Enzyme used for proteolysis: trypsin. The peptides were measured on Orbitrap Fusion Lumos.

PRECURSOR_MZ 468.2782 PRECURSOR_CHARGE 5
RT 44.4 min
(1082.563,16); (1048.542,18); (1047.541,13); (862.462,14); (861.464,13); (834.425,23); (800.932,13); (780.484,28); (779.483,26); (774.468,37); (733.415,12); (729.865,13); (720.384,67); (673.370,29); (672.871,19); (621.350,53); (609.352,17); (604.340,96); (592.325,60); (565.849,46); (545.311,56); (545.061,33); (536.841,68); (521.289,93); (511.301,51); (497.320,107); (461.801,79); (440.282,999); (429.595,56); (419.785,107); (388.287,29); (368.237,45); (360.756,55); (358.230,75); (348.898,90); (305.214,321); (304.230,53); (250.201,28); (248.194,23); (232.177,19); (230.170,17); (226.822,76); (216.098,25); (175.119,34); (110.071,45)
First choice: (tmtpro)-K(tmtpro)GQAHWEGDIK(tmtpro)R
How sure: 99%
Mods: a TMTpro tag on the N-terminus, a TMTpro tag on K1 and a TMTpro tag on K11
Theoretical neutral mass: 2336.3535 Da
Error: +0.5 ppm
Intensity explained: 28%
Bond coverage: 7 of 11
Neutral mass: 2336.355 Da
Residues whose order the peaks leave open: G2-Q3, E7-D9, I10-K11
Interpreted peaks: 175.119 (y1 +R), 360.756 (y3++ +IK(tmtpro)), 511.301 (y6++ +EGD), 604.340 (y7++ +W), 672.871 (y8++ +H), 800.932 (y11++ +GQA), 461.801 (b3++ +(tmtpro)-K(tmtpro)GQ), 497.320 (b4++ +A), 565.849 (b5++ +H), 110.071 (imm H), 305.214 (whole tag), 673.370 (y8++ 13C)